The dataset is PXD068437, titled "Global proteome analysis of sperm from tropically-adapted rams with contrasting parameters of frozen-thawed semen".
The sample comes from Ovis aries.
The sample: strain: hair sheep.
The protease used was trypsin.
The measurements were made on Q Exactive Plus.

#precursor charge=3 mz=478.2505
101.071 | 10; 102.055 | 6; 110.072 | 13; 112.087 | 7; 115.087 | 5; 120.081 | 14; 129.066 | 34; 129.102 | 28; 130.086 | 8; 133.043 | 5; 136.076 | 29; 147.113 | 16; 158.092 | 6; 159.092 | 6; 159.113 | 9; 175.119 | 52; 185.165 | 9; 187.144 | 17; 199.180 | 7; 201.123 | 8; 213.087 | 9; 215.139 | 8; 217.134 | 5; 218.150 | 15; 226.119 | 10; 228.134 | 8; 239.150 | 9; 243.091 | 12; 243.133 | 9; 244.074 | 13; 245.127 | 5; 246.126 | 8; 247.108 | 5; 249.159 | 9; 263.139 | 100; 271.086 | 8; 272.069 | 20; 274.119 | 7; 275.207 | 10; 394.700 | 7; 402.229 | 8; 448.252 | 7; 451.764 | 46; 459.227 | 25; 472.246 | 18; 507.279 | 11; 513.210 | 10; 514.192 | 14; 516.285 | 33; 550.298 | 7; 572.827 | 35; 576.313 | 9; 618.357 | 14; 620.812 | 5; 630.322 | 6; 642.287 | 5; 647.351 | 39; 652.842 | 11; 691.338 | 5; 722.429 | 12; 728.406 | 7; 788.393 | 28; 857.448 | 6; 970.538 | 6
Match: QC[Carbamidomethyl]LEVRPFIDR, almost certain, 99%
Elemental formula: C62H101N19O18S
Calculated monoisotopic mass: 1431.7293 Da
Mass error: +0.3 ppm
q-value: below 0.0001
Precursor neutral mass: 1431.730 Da
Labelled peaks: 175.119 -> y1 | 451.764 -> y7^2 | 647.351 -> y5 | 572.827 -> y9^2 | 516.285 -> y8^2 | 272.069 -> b2-17 | 472.246 -> precursor-18^3 | 514.192 -> b4-17 | 120.081 -> immonium F | 652.842 -> y10^2 | 507.279 -> y8-18^2 | 513.210 -> b4-18 | 101.071 -> a1 | 271.086 -> b2-18 | 402.229 -> y6^2 | 112.087 -> immonium R-17 | 550.298 -> y4 | 630.322 -> y5-17 | 102.055 -> immonium E | 158.092 -> y1-17 | 133.043 -> immonium C(cam) | 620.812 -> b10-18^2